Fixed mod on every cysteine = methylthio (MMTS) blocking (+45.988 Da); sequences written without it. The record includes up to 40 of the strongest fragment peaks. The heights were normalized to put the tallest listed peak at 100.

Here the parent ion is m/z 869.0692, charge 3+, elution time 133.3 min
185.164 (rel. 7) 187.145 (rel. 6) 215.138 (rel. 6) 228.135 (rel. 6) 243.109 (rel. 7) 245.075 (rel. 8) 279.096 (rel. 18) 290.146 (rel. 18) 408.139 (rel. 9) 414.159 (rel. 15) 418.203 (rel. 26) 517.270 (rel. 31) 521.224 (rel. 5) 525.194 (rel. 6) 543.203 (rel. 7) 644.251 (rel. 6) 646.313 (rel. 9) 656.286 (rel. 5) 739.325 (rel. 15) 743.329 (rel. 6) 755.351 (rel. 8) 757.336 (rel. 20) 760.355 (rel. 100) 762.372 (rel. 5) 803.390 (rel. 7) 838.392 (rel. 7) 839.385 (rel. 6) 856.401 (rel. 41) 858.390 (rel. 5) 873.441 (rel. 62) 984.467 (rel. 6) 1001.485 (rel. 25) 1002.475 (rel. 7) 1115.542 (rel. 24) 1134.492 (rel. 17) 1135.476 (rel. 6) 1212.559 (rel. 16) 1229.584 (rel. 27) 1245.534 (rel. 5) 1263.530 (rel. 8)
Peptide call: TPSNDELVYDELNNQINEVQDR
Conf.: 0.99
Mods: none
Monoisotopic mass: 2604.1940 Da
Mass error: -3.1 ppm
Cleavages seen: 13 of 21
Source protein: SRP-independent targeting protein 1 (SND1, Q04007)
Residues: 410-431
Observed mass: 2604.186 Da
Labelled peaks: 228.135: internal LN | 243.109: internal NQ | 245.075: internal DE | 279.096: internal YD | 290.146: y2 | 408.139: internal YDE | 414.159: internal PSND | 418.203: y3 | 517.270: y4 | 521.224: internal YDEL | 543.203: internal PSNDE | 644.251: b6 | 646.313: y5 | 656.286: internal PSNDEL | 739.325: b7-H2O | 743.329: y6-NH3 | 757.336: b7 | 760.355: y6 | 838.392: b8-H2O | 856.401: b8 | 873.441: y7 | 984.467: y8-NH3 | 1115.542: y9 | 1134.492: b10 | 1212.559: y10-NH3 | 1229.584: y10 | 1245.534: b11-H2O | 1263.530: b11

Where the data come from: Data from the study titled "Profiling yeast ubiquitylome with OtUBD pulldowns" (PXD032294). The origin of the sample is Saccharomyces cerevisiae. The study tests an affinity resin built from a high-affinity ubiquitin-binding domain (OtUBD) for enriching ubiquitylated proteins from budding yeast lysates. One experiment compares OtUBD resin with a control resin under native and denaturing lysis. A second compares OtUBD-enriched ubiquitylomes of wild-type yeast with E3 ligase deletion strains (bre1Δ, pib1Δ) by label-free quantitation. Proteins were digested with trypsin. Acquisition instrument: Q Exactive.